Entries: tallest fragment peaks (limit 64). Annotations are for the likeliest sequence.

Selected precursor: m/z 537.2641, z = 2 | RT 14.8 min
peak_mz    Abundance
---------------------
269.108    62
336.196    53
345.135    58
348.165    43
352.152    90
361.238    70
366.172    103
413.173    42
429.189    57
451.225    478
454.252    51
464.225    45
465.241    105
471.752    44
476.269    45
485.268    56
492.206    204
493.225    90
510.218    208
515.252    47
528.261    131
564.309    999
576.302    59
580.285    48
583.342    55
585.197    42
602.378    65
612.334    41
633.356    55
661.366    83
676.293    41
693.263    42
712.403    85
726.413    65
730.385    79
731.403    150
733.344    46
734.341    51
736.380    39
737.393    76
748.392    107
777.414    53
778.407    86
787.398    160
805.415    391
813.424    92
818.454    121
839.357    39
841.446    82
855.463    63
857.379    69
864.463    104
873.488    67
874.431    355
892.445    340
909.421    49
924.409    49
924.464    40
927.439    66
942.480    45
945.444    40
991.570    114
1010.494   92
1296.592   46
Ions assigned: y2 +SY = 269.108, y4 +SG = 413.173, y5 +P = 510.218, b3 +VVH = 336.196, b4 +D = 451.225, b5 +I = 564.309, b6 +P = 661.366, b7 +S = 748.392, b8 +G = 805.415, b9 +S = 892.445, y5-H2O = 492.206, y8-H2O = 857.379, y8-H2O++ = 429.189, b7-H2O = 730.385, b8-H2O = 787.398, b9-H2O = 874.431, a8 = 777.414, precursor-H2O++ = 528.261, HDI internal = 366.172, VHDI internal = 465.241
Candidate sequences:
1. VVHDIPSGSY, 99%
Formula: C48H72N12O16
Theoretical neutral mass: 1072.5189 Da
Mass error: -4.9 ppm
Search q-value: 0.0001
Organism: Homo sapiens
Residues the ladder does not order: V1-H3

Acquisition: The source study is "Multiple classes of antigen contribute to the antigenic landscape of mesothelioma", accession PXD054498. The sample was obtained from Homo sapiens. The sample: material: pleural effusion cells; clinical group: epithelioid malignant pleural mesothelioma; extract: HLA class I peptides (W6/32 immunoprecipitation). Digestion: none; peptides measured without protease treatment. The instrument was Bruker Daltonics timsTOF series.